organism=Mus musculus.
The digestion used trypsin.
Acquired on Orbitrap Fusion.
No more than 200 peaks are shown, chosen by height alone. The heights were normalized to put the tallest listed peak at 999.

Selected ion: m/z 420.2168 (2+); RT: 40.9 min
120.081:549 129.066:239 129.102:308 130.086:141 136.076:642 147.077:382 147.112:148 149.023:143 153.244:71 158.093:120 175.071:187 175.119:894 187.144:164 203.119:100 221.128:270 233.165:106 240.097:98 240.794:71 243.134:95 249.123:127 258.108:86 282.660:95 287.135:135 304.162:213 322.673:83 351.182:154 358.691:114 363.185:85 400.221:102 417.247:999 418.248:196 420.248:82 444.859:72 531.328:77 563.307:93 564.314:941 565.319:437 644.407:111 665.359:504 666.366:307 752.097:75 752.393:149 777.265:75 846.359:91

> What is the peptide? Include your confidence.
SSTFLER
Match probability: 99%

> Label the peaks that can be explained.
175.119 = y1, 304.162 = y2, 417.247 = y3, 564.314 = y4, 282.660 = y4(2+), 665.359 = y5, 752.393 = y6, 175.071 = b2, 158.093 = y1-NH3, 287.135 = y2-NH3, 400.221 = y3-NH3, 258.108 = b3-H2O, 147.077 = a2, 221.128 = int(TF-CO), 243.134 = int(LE), 249.123 = int(TF), 120.081 = imm F, 418.248 = y3 isotope, 565.319 = y4 isotope, 666.366 = y5 isotope

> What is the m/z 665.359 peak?
The peak at m/z 665.359 is the ion y5, which here means the last 5 residues (TFLER), charge 1+.

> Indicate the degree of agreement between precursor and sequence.
The expected m/z is 420.2165, making the error +0.7 ppm.

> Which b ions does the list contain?
b2.